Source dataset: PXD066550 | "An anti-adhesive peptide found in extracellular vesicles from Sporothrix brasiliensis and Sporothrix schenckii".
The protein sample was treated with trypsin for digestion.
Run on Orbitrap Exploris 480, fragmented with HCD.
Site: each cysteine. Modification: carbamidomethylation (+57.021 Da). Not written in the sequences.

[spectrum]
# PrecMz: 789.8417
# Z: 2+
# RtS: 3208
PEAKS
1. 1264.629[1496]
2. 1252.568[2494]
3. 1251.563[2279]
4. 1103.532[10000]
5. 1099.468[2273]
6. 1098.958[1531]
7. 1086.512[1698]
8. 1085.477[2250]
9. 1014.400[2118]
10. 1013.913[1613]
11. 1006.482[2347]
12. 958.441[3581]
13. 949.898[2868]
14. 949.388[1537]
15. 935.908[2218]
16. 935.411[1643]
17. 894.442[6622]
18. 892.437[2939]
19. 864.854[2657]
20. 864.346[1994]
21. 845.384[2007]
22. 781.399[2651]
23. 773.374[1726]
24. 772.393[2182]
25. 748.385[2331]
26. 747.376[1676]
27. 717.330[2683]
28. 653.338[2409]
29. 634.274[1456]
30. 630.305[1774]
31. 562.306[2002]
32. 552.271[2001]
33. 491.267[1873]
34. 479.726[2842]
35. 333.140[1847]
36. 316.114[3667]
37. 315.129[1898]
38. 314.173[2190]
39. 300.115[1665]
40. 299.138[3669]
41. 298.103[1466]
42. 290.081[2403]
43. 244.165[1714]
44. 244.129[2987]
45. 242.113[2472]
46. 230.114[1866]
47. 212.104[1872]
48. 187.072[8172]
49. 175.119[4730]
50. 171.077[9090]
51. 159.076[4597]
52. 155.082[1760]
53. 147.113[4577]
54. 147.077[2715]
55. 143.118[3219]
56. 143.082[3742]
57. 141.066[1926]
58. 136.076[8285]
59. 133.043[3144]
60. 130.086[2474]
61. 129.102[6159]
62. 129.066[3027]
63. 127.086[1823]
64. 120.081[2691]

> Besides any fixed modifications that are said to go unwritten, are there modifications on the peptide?
No.

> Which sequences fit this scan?
GEECPNGSWACAIK
Estimated probability: 0.99

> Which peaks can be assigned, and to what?
y1-18 at 129.102, y1-17 at 130.086, imm C(cam) at 133.043, y1 at 147.113, a2 at 159.076, b2 at 187.072, b3-18 at 298.103, b3 at 316.114, y4 at 491.267, y10^2 at 552.271, y5 at 562.306, y6 at 748.385, y8 at 892.437, y9 at 1006.482, y10-17 at 1086.512, y10 at 1103.532

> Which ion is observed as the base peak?
m/z 1103.532 represents y10, namely the last 10 residues (PNGSWACAIK), charge 1+.

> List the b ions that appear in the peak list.
b2 and b3.

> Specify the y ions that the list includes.
y1, y4, y5, y6, y8, y9 and y10.